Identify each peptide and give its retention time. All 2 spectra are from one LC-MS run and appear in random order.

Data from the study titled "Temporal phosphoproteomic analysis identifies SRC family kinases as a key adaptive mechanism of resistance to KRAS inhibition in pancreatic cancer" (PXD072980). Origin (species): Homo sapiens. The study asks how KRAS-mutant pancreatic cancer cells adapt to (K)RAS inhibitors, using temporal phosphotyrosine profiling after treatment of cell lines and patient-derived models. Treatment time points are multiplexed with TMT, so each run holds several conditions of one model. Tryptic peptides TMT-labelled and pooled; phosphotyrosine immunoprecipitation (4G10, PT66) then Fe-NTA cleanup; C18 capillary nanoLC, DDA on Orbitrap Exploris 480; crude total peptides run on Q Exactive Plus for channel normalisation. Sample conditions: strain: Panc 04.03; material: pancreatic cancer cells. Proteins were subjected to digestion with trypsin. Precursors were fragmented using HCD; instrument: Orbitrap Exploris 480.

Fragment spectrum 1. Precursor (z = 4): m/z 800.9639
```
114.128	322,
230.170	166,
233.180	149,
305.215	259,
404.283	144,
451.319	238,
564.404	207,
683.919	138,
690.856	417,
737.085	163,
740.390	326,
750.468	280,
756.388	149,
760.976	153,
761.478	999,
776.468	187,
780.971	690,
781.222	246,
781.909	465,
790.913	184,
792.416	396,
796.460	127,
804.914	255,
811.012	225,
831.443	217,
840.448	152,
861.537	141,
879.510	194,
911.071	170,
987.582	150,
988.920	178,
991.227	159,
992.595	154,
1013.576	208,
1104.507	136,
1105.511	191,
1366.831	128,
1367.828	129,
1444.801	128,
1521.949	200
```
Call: (+304.21)-VK(+304.21)GEY(+79.97)DVTVPK(+304.21)LEGELK(+304.21) (secure, 99%)
Marked peaks:
```
114.128	322 <?>,
230.170	166 <?>,
233.180	149 <?>,
305.215	259 <cleaved tag>,
404.283	144 <b1>,
451.319	238 <y1>,
564.404	207 <y2>,
683.919	138 <?>,
690.856	417 <b6 2+>,
737.085	163 <b11 3+>,
740.390	326 <b7 2+>,
750.468	280 <y4>,
756.388	149 <?>,
760.976	153 <?>,
761.478	999 <y8 2+>,
776.468	187 <prec-H3PO4 4+>,
780.971	690 <?>,
781.222	246 <?>,
781.909	465 <b8-H2O 2+>,
790.913	184 <b8 2+>,
792.416	396 <?>,
796.460	127 <prec-H2O 4+>,
804.914	255 <?>,
811.012	225 <y9 2+>,
831.443	217 <b9-H2O 2+>,
840.448	152 <b9 2+>,
861.537	141 <y10 2+>,
879.510	194 <y5>,
911.071	170 <y11 2+>,
987.582	150 <?>,
988.920	178 <?>,
991.227	159 <?>,
992.595	154 <y6>,
1013.576	208 <?>,
1104.507	136 <?>,
1105.511	191 <?>,
1366.831	128 <?>,
1367.828	129 <?>,
1444.801	128 <?>,
1521.949	200 <y8>
```
Elution time: 95.9 minutes

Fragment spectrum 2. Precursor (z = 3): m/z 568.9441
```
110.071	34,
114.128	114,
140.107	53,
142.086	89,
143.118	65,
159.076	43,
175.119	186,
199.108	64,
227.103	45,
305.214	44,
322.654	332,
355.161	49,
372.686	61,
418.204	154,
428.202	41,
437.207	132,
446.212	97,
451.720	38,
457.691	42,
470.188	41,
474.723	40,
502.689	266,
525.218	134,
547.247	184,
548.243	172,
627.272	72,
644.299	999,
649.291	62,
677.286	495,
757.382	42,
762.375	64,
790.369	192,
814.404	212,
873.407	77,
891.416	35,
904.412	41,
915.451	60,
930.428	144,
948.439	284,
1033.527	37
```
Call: (+304.21)-Y(+79.97)ELTGLPEQDR (secure, 99%)
Marked peaks:
```
110.071	34 <?>,
114.128	114 <?>,
140.107	53 <?>,
142.086	89 <?>,
143.118	65 <?>,
159.076	43 <internal TG>,
175.119	186 <y1>,
199.108	64 <internal PE-CO>,
227.103	45 <internal PE>,
305.214	44 <cleaved tag>,
322.654	332 <y5 2+>,
355.161	49 <internal PEQ>,
372.686	61 <?>,
418.204	154 <y3>,
428.202	41 <?>,
437.207	132 <?>,
446.212	97 <?>,
451.720	38 <?>,
457.691	42 <?>,
470.188	41 <internal PEQD>,
474.723	40 <?>,
502.689	266 <?>,
525.218	134 <?>,
547.247	184 <y4>,
548.243	172 <b1>,
627.272	72 <y5-NH3>,
644.299	999 <y5>,
649.291	62 <a2>,
677.286	495 <b2>,
757.382	42 <y6>,
762.375	64 <a3>,
790.369	192 <b3>,
814.404	212 <y7>,
873.407	77 <b4-H2O>,
891.416	35 <b4>,
904.412	41 <?>,
915.451	60 <y8>,
930.428	144 <b5-H2O>,
948.439	284 <b5>,
1033.527	37 <?>
```
Elution time: 71.5 minutes